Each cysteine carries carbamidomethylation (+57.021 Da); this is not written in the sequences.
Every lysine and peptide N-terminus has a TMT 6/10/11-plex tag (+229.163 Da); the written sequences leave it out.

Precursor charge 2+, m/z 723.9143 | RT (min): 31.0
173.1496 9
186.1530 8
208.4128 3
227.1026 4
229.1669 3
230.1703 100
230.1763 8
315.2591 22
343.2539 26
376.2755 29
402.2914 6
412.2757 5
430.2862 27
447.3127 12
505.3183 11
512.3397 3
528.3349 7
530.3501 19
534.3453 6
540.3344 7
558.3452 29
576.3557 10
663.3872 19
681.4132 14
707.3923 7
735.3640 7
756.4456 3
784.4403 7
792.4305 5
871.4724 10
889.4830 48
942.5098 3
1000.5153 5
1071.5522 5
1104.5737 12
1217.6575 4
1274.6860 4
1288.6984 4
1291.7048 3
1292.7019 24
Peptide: LSQPESAEK
Estimated probability: 99%
Calculated monoisotopic mass: 1445.8132 Da
Share of listed intensity explained: 77%
Identified fragments:
m/z 227.1026: int(PE)
m/z 230.1703: tag ion
m/z 315.2591: a1
m/z 343.2539: b1
m/z 376.2755: y1
m/z 402.2914: a2
m/z 412.2757: b2-H2O
m/z 430.2862: b2
m/z 505.3183: y2
m/z 530.3501: a3
m/z 540.3344: b3-H2O
m/z 558.3452: b3
m/z 576.3557: y3
m/z 663.3872: y4
m/z 756.4456: a5
m/z 784.4403: b5
m/z 792.4305: y5
m/z 871.4724: b6
m/z 889.4830: y6
m/z 942.5098: b7
m/z 1000.5153: y7-NH3
m/z 1071.5522: b8
m/z 1104.5737: y8

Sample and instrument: Species of origin: Homo sapiens. The sample: run type: fraction series; material: cells; fraction: 3. The peptides result from digestion with trypsin. Instrument = Q Exactive HF; fragmentation = HCD.